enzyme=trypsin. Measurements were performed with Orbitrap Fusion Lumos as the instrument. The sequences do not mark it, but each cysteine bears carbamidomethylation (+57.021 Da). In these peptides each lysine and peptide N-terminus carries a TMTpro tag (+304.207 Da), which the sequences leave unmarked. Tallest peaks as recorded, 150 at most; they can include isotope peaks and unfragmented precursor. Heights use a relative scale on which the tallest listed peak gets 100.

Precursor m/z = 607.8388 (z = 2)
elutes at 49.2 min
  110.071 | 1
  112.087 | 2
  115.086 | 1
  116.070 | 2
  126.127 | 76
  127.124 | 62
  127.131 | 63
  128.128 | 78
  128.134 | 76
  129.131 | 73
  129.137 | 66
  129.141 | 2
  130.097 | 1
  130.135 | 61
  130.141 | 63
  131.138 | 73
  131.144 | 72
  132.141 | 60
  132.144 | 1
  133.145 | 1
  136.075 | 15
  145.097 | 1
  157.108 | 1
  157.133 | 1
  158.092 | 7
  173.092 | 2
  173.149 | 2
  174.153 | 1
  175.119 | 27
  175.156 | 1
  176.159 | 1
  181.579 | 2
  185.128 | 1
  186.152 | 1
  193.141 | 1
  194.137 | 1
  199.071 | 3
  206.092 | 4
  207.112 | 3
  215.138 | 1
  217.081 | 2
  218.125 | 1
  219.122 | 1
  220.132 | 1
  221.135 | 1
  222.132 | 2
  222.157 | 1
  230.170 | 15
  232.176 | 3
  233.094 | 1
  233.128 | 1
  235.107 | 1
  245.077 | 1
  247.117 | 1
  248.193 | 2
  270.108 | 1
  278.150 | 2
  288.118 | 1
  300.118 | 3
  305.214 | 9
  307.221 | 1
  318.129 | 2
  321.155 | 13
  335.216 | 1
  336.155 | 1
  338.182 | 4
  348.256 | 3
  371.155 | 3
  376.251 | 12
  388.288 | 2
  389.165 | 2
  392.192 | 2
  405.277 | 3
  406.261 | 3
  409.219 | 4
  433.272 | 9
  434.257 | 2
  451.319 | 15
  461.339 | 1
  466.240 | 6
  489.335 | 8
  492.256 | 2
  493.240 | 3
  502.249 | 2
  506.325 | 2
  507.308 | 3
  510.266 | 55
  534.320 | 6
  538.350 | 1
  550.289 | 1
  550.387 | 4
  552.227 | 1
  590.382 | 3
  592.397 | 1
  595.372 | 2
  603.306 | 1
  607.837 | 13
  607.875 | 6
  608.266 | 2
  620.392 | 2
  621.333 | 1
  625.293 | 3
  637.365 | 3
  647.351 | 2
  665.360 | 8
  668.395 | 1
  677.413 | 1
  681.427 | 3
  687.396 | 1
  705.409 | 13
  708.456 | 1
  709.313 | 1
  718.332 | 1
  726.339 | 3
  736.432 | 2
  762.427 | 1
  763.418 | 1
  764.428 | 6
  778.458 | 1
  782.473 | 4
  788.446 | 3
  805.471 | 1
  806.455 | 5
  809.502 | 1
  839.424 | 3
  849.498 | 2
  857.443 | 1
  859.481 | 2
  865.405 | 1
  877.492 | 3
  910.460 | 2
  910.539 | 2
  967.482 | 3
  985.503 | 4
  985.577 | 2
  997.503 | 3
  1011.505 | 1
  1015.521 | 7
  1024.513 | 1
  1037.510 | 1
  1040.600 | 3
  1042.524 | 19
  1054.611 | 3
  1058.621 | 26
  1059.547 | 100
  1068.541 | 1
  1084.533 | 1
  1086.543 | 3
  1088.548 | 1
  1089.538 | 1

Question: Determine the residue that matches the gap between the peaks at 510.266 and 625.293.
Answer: Gap 115.027: aspartate (D), residue mass 115.027.

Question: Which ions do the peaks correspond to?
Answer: {"175.119": "y1+", "338.182": "y2+", "409.219": "y3+", "510.266": "y4+", "625.293": "y5+", "726.339": "y6+", "839.424": "y7+", "376.251": "b1+", "489.335": "b2+", "590.382": "b3+", "705.409": "b4+", "806.455": "b5+", "877.492": "b6+", "157.108": "y1-H2O+", "158.092": "y1-NH3+", "321.155": "y2-NH3+", "392.192": "y3-NH3+", "492.256": "y4-H2O+", "493.240": "y4-NH3+", "709.313": "y6-NH3+", "687.396": "b4-H2O+", "788.446": "b5-H2O+", "859.481": "b6-H2O+", "348.256": "a1+", "461.339": "a2+", "677.413": "a4+", "778.458": "a5+", "849.498": "a6+", "607.837": "precursor++", "270.108": "internal-DTA-H2O", "288.118": "internal-DTA", "300.118": "internal-TDT-H2O", "318.129": "internal-TDT", "336.155": "internal-TAY", "389.165": "internal-TDTA", "112.087": "Imm-R-NH3", "136.075": "Imm-Y", "305.214": "cleaved tag", "126.127": "reporter", "127.124": "reporter", "127.131": "reporter", "128.128": "reporter", "128.134": "reporter", "129.131": "reporter", "129.137": "reporter", "129.141": "reporter", "130.135": "reporter", "130.141": "reporter", "131.138": "reporter", "131.144": "reporter", "132.141": "reporter", "132.144": "reporter", "133.145": "reporter"}

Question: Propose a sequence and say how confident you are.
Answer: AITDTAYR
Confidence in the match: 99%

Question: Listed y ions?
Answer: y1, y2, y3, y4, y5, y6 and y7.

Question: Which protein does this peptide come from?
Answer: Myosin-9 (Myh9, Q8VDD5), residues 152 to 159.